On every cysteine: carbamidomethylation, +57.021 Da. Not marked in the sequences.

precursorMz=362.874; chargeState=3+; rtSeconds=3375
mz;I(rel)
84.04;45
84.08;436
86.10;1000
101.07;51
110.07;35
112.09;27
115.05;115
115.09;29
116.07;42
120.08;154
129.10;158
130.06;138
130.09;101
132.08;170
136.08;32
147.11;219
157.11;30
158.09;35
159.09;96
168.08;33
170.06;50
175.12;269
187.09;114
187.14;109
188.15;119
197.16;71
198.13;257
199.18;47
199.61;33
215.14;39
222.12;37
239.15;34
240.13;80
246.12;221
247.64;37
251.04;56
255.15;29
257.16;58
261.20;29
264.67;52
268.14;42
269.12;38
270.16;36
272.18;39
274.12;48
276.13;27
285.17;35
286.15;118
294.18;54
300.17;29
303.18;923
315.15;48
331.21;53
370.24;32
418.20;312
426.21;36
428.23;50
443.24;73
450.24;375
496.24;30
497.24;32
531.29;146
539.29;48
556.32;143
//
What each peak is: y1 +R = 175.12 | y2 +Q = 303.18 | y3 +D = 418.20 | y4 +L = 531.29 | b2 +KQ = 257.16 | b3 +W = 443.24 | b3++ = 222.12 | b4 +L = 556.32 | y1-H2O = 157.11 | y1-NH3 = 158.09 | y2-H2O = 285.17 | y2-NH3 = 286.15 | b2-H2O = 239.15 | b2-NH3 = 240.13 | b2-H2O++ = 120.08 | b3-NH3 = 426.21 | b4-NH3 = 539.29 | internal WL-CO = 272.18 | internal WL = 300.17 | internal QW = 315.15 | internal QWL = 428.23 | imm(Q-NH3) = 84.04 | imm(K-NH3) = 84.08 | imm(L/I) = 86.10 | imm(Q) = 101.07 | imm(R-NH3) = 112.09 | imm(W) = 159.09
Plausible peptides: {"KQWLLDQR": "firm"}
Mods: none | Formula: C49H79N15O13 | Theoretical neutral mass: 1085.5982 Da | Cleavages seen: 6 of 7 | Protein match: NDUFB6 (MEDL_17043, A0A8S3R5L2) | Organism: Mytilus edulis | Observed mass: 1085.600 Da

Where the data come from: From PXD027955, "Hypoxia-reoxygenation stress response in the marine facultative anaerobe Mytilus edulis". Sampled organism(s): Mytilus edulis. Sample details: material: digestive gland mitochondria; extract: phosphoprotein enrichment; treatment: normoxic control. The digesting enzyme was trypsin. Mass spectrometer used: Q Exactive.